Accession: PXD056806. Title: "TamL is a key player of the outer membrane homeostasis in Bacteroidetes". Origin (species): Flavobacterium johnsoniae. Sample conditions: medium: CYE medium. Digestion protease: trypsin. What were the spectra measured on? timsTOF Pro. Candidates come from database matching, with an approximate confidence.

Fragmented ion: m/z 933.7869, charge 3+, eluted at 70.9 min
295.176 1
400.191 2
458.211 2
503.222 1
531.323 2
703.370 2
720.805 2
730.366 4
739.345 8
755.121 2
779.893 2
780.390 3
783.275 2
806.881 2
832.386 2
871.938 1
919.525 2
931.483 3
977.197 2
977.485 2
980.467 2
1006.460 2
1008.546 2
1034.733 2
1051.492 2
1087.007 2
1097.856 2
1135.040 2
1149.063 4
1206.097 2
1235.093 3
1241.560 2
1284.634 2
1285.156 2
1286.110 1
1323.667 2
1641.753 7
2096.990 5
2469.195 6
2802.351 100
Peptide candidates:
- TMVGNFKYGAGDVHYLDLDGDGVISR - 0.90
Elemental formula: C123H187N33O40S; Mass error: +2.0 ppm; Intensity explained: 22%; Bond coverage: 8 of 25
Peak identities: y5 531.323 | y7 703.370 | y9 931.483 | y13²⁺ 730.366 | y14²⁺ 779.893 | y21²⁺ 1149.063 | y22²⁺ 1206.097 | b5 503.222 | b12 1241.560 | b14²⁺ 739.345 | b19 2096.990 | b9-H2O 980.467 | b10-H2O 1051.492 | y14²⁺ M+1 780.390